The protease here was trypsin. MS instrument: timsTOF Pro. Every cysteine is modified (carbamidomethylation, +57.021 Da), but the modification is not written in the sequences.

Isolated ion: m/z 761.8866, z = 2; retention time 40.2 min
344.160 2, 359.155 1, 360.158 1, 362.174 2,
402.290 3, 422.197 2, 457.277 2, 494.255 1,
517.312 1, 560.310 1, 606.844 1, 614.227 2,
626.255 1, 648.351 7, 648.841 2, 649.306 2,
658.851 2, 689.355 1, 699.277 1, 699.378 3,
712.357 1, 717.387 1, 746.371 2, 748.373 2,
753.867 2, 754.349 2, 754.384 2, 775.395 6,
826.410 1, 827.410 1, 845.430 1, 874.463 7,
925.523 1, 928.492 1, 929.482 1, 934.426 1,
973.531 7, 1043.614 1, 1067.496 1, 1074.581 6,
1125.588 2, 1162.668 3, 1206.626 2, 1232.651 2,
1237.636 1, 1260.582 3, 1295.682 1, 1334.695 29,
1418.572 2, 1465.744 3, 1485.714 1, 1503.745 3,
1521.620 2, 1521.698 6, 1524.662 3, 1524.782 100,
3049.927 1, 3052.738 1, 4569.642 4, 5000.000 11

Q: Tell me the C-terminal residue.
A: Lysine [K].

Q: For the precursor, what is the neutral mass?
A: 1521.759 Da. Working: subtract the proton mass 1.00728 from the m/z, then multiply by 2.

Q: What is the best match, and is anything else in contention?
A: GMPYTVVEEDVRK (0.99)

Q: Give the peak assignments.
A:
344.160  internal-PYT-H2O
362.174  internal-PYT
402.290  y3
517.312  y4
560.310  internal-PYTVV
649.306  b6
658.851  y11-H2O(2+)
689.355  internal-PYTVVE
748.373  b7
775.395  y6
874.463  y7
973.531  y8
1074.581  y9
1237.636  y10
1334.695  y11
1465.744  y12

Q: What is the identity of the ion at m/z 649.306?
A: The signal at m/z 649.306 is annotated b6: the first 6 residues (GMPYTV), charge 1+.

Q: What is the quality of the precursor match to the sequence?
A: Compared with the calculated m/z (761.8821), the error amounts to +5.9 ppm.

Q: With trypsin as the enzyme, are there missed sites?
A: 1 found, after R12.